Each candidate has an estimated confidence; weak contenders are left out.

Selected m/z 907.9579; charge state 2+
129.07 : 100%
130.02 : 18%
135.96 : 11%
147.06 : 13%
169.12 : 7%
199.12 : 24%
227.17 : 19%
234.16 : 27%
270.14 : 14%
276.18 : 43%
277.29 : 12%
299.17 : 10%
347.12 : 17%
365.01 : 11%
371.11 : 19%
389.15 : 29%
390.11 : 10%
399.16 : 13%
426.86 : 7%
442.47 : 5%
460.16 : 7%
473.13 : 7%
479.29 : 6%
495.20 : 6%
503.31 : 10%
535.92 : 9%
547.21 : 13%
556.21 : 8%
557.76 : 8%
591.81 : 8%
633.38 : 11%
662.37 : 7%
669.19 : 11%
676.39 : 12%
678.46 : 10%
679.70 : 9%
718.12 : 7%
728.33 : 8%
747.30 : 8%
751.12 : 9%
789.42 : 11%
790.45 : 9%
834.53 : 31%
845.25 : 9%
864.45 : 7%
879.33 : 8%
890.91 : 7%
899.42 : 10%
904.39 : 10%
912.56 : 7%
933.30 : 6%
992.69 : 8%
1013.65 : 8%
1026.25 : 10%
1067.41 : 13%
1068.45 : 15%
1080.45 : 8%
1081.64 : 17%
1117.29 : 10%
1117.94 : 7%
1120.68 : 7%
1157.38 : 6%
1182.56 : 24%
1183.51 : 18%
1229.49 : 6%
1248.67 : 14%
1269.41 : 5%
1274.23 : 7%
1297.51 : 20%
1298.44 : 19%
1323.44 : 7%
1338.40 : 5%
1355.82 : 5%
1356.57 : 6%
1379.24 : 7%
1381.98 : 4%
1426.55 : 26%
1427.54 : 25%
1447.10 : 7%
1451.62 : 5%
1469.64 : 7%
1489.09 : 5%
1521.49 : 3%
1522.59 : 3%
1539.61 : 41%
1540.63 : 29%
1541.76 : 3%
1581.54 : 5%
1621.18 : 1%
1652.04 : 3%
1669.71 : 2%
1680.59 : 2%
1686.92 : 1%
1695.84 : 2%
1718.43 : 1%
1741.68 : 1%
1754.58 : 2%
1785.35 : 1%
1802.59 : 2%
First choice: FKLEDDYDLESLLSK - very high, 99%
PTMs: none; Formula: C82H127N17O29; Monoisotopic mass: 1813.8986 Da; Mass error: +1.5 ppm; Bonds covered: 14 of 14; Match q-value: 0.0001; Measured neutral mass: 1813.901 Da
Fragment matches: 129.07: y(1)-18; 135.96: Y immonium; 147.06: y(1); 234.16: y(2); 276.18: b(2); 347.12: y(3); 371.11: b(3)-18; 389.15: b(3); 390.11: b(3) isotope; 460.16: y(4); 547.21: y(5); 591.81: y(10)(2+); 633.38: b(5); 676.39: y(6); 678.46: b(11)(2+); 789.42: y(7); 834.53: y(14)(2+); 904.39: y(8); 1026.25: b(8); 1067.41: y(9); 1182.56: y(10); 1183.51: y(10) isotope; 1297.51: y(11); 1298.44: y(11) isotope; 1338.40: b(11)-17; 1426.55: y(12); 1427.54: y(12) isotope; 1451.62: b(12)-17; 1522.59: y(13)-17; 1539.61: y(13); 1540.63: y(13) isotope; 1581.54: b(13)

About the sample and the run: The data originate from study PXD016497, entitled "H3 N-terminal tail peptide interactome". The origin of the sample is Xenopus laevis. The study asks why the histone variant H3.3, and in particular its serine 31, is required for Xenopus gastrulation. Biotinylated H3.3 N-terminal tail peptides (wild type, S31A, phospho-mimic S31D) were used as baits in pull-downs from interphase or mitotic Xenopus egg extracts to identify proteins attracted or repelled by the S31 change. Experimental condition: material: egg extract; extract: biotinylated H3.3 N-terminal tail peptide pull-down, streptavidin beads. The proteins had been digested by trypsin. Acquired on Orbitrap Fusion with HCD. Fragments were measured at unit resolution, so match them within 0.5 m/z.